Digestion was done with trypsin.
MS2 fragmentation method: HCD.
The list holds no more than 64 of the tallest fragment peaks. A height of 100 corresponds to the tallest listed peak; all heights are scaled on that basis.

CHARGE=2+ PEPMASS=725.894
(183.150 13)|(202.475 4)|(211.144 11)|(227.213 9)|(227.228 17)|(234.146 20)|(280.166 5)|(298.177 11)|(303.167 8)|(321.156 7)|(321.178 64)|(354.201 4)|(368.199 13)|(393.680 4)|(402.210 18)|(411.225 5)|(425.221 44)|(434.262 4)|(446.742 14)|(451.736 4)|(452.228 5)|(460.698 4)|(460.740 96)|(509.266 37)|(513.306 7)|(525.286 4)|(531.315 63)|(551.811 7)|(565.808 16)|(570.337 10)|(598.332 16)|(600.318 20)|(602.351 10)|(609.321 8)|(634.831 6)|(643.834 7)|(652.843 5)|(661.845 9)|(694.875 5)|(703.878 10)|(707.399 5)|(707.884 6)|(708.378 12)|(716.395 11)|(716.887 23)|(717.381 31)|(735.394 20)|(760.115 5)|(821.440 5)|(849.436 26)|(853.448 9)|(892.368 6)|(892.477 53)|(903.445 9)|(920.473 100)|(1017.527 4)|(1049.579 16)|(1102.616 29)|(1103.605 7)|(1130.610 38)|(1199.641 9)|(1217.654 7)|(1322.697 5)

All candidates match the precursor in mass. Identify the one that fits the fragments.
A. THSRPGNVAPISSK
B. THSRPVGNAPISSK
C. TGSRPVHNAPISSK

Option C.

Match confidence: confident, 99%
Matched peaks: 183.15 (int PI-CO), 211.14 (int PI), 234.15 (y2), 280.17 (int PIS-H2O), 298.18 (int PIS), 303.17 (y3-H2O), 321.18 (y3), 368.20 (b7²⁺), 402.21 (b4), 425.22 (b8²⁺), 434.26 (y4), 451.74 (b9-H2O²⁺), 452.23 (b9-NH3²⁺), 460.74 (b9²⁺), 509.27 (b10²⁺), 513.31 (y5-H2O), 525.29 (y10²⁺), 531.32 (y5), 565.81 (b11²⁺), 570.34 (a6), 598.33 (b6), 600.32 (b12-H2O²⁺), 602.35 (y6), 609.32 (b12²⁺), 643.83 (b13-H2O²⁺), 652.84 (b13²⁺), 707.40 (a7), 716.40 (y7), 716.89 (precursor-H2O²⁺), 717.38 (precursor-NH3²⁺), 735.39 (b7), 821.44 (a8), 849.44 (b8), 853.45 (y8), 892.48 (a9), 903.45 (b9-NH3), 920.47 (b9), 1017.53 (b10), 1049.58 (y10), 1102.62 (a11), 1130.61 (b11), 1199.64 (b12-H2O)